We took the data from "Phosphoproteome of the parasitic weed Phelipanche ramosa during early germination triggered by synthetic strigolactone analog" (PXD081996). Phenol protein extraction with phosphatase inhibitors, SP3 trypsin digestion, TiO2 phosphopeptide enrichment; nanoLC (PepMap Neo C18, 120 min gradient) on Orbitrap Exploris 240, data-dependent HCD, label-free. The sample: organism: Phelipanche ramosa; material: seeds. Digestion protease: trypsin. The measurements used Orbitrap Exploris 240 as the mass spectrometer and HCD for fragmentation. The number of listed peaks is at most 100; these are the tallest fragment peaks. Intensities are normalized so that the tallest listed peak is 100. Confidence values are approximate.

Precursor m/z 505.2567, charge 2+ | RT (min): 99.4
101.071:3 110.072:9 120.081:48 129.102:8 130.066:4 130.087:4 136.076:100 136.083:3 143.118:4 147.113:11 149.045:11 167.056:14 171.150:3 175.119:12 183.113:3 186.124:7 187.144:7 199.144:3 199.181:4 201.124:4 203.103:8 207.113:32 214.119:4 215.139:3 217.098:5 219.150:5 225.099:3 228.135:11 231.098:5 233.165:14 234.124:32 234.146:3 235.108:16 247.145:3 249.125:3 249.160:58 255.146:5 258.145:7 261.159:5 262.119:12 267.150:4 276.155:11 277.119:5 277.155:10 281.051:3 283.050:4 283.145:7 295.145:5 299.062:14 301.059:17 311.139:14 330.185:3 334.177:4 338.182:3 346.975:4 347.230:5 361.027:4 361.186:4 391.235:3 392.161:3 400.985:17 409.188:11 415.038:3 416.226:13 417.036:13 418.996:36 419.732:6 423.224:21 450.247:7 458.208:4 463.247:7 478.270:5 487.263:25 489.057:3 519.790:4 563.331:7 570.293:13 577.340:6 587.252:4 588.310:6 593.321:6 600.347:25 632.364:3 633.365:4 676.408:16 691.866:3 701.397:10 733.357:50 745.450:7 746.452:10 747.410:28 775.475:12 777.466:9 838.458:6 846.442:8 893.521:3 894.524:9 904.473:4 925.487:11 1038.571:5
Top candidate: YLYFFEK
Certainty: 95%
Next best: none found
Modified residues: none
Cleavages seen: 6 of 6
Observed mass: 1008.499 Da
Order not shown by the fragments: none
Assignments: y1+ = 147.113 | y2+ = 276.155 | y3+ = 423.224 | y4+ = 570.293 | y5+ = 733.357 | y6+ = 846.442 | b2+ = 277.155 | y1-H2O+ = 129.102 | y1-NH3+ = 130.087 | y2-H2O+ = 258.145 | a2+ = 249.160 | int. YFF = 458.208 | int. YFFE = 587.252 | F immonium = 120.081 | Y immonium = 136.076